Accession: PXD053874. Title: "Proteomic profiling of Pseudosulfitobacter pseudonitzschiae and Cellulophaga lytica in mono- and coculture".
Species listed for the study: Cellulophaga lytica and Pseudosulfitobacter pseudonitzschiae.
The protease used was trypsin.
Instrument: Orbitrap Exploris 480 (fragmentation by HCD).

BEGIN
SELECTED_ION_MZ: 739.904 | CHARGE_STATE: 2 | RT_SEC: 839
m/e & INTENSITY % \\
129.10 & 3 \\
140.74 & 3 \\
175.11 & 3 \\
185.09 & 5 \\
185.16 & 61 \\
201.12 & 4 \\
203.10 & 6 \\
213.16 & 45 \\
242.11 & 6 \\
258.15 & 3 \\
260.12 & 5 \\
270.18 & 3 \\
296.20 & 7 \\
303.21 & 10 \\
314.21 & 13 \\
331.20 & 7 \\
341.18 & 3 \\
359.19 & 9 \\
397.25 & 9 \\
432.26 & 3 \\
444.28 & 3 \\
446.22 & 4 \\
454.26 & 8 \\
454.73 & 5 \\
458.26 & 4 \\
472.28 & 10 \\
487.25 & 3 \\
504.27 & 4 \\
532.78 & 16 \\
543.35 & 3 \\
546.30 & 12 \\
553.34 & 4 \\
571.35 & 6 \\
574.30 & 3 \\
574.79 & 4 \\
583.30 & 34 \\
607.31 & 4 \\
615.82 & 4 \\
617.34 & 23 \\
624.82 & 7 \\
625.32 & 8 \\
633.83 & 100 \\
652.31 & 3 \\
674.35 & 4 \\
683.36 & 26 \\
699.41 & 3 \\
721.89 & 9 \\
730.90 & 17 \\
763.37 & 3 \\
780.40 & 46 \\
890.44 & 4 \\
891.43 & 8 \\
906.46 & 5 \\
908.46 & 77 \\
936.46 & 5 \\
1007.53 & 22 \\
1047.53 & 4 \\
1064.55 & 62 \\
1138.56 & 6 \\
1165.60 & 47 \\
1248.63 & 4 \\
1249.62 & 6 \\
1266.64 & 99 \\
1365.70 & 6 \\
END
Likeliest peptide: IVTTGVQYANERK 0.99
Chemical formula: C64H107N19O21 | Calculated monoisotopic mass: 1477.7889 Da | Explained intensity: 92% | Bonds covered: 11 of 12 | Organism: Cellulophaga lytica | Observed mass: 1477.793 Da | Residues whose order the peaks leave open: R12-K13
Labelled peaks: 303.21 -> y2; 432.26 -> y3; 546.30 -> y4; 617.34 -> y5; 780.40 -> y6; 908.46 -> y7; 454.73 -> y7^2; 1007.53 -> y8; 504.27 -> y8^2; 1064.55 -> y9; 532.78 -> y9^2; 1165.60 -> y10; 583.30 -> y10^2; 1266.64 -> y11; 633.83 -> y11^2; 683.36 -> y12^2; 213.16 -> b2; 314.21 -> b3; 472.28 -> b5; 571.35 -> b6; 699.41 -> b7; 129.10 -> y1-H2O; 763.37 -> y6-NH3; 891.43 -> y7-NH3; 446.22 -> y7-NH3^2; 574.30 -> y10-H2O^2; 574.79 -> y10-NH3^2; 1248.63 -> y11-H2O; 1249.62 -> y11-NH3; 624.82 -> y11-H2O^2; 625.32 -> y11-NH3^2; 674.35 -> y12-H2O^2; 296.20 -> b3-H2O; 397.25 -> b4-H2O; 454.26 -> b5-H2O; 553.34 -> b6-H2O; 185.16 -> a2; 444.28 -> a5; 543.35 -> a6; 730.90 -> precursor-H2O^2; 175.11 -> int. TT-CO; 185.09 -> int. TT-H2O; 201.12 -> int. VT; 203.10 -> int. TT; 242.11 -> int. TTG-H2O; 258.15 -> int. TGV; 260.12 -> int. TTG; 359.19 -> int. VTTG